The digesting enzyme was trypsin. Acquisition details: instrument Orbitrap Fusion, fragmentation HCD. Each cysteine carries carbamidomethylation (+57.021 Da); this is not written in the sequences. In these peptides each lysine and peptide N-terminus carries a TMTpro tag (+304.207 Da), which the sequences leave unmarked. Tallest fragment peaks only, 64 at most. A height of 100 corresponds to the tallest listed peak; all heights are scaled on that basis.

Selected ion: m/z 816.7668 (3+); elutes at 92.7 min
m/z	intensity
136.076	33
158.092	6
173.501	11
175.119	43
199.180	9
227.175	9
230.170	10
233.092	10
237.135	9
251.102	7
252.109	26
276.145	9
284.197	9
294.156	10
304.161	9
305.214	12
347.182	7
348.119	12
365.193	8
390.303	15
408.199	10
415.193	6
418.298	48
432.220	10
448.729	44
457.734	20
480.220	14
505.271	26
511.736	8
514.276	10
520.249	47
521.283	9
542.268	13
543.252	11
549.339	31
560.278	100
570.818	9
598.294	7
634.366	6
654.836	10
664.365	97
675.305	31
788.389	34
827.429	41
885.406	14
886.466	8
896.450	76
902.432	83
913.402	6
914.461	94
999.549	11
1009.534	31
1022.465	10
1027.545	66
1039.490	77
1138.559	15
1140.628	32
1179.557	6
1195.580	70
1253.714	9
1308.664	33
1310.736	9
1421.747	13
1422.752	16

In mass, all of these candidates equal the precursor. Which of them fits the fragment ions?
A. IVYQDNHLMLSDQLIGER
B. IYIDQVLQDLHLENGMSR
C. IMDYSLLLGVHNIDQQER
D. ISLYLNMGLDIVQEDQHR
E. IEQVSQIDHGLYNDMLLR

(C)
Matching b and y ions: 3 for A, 2 for B, 24 for C, 2 for D and 2 for E.

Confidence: almost certain
Peak assignments: y(1) 175.119; y(2) 304.161; y(3) 432.220; y(4) 560.278; y(5) 675.305; y(6) 788.389; y(7) 902.432; y(8) 1039.490; y(8)^2 520.249; y(9) 1138.559; y(10) 1195.580; y(10)^2 598.294; y(11) 1308.664; y(11)^2 654.836; y(12) 1421.747; b(1) 418.298; b(2) 549.339; b(3) 664.365; b(4) 827.429; b(5) 914.461; b(6) 1027.545; b(7) 1140.628; b(8) 1253.714; b(9) 1310.736; y(1)-NH3 158.092; y(3)-NH3 415.193; y(4)-H2O 542.268; y(4)-NH3 543.252; y(7)-NH3 885.406; y(8)-NH3 1022.465; y(8)-NH3^2 511.736; b(5)-H2O 896.450; b(6)-H2O 1009.534; a(1) 390.303; a(5) 886.466; a(6) 999.549; int LL-CO 199.180; int LL 227.175; int YS-H2O 233.092; int VH 237.135; int YS 251.102; int HN 252.109; int LLG 284.197; int GVH 294.156; int HNI 365.193; int GVHN 408.199; int HNID 480.220; Imm-Y 136.076; intact tag 305.214; y(12) 13C 1422.752